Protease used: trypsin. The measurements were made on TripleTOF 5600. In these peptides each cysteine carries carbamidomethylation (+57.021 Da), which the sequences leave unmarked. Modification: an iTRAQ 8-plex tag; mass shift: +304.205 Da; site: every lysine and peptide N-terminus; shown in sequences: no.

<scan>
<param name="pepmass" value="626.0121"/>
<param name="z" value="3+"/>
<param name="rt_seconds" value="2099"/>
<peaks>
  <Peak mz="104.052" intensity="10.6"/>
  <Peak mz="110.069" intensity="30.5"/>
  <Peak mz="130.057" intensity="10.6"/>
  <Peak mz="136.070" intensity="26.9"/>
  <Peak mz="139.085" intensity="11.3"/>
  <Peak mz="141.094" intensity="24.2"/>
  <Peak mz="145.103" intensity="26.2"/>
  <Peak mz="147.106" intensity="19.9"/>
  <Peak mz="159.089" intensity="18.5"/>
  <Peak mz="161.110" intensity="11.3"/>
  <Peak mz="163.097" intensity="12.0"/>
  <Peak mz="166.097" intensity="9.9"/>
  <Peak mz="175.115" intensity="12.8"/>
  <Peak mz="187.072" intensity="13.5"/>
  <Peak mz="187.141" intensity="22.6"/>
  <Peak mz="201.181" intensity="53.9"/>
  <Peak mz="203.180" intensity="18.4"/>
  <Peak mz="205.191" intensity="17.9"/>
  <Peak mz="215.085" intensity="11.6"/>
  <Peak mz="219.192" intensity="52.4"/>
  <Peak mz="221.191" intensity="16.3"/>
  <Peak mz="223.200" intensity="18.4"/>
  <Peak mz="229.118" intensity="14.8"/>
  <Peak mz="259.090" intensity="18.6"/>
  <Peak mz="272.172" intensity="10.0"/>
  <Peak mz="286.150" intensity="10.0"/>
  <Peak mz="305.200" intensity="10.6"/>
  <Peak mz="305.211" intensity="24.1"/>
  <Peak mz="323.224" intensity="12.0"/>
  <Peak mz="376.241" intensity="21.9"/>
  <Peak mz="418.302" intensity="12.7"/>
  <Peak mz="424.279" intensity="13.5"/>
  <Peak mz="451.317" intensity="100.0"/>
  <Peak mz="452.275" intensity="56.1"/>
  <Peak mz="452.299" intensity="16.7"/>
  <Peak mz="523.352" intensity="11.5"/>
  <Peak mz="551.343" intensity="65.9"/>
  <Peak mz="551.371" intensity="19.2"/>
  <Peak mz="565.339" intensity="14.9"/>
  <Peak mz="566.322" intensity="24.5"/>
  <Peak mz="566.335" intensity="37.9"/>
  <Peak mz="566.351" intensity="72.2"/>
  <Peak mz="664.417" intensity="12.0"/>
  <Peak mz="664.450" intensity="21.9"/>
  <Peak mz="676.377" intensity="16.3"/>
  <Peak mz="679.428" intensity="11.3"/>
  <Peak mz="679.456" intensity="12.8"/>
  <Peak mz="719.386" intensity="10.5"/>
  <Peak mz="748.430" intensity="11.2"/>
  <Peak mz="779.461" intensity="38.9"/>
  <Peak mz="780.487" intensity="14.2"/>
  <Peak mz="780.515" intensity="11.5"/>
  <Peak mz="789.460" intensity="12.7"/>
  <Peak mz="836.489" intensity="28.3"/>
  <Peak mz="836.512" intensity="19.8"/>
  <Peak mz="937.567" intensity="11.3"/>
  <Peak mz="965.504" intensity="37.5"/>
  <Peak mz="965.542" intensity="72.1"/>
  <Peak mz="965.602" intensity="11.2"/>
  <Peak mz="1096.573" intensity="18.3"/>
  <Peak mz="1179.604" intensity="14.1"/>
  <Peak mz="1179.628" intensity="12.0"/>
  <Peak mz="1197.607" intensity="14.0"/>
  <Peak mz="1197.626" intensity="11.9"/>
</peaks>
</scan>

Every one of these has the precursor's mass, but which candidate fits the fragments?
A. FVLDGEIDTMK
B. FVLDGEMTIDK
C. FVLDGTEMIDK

B, sequence FVLDGEMTIDK. Matched ions (b and y): 6 for A, 11 for B and 8 for C.

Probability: 99%
Marked peaks: 104.052 -> immonium M, 305.211 -> cleaved tag, 424.279 -> a1, 451.317 -> y1, 452.275 -> b1, 523.352 -> a2, 551.343 -> b2, 566.351 -> y2, 679.428 -> y3, 779.461 -> b4, 780.487 -> y4, 836.489 -> b5, 965.542 -> b6, 1096.573 -> b7, 1179.604 -> b8-18, 1197.607 -> b8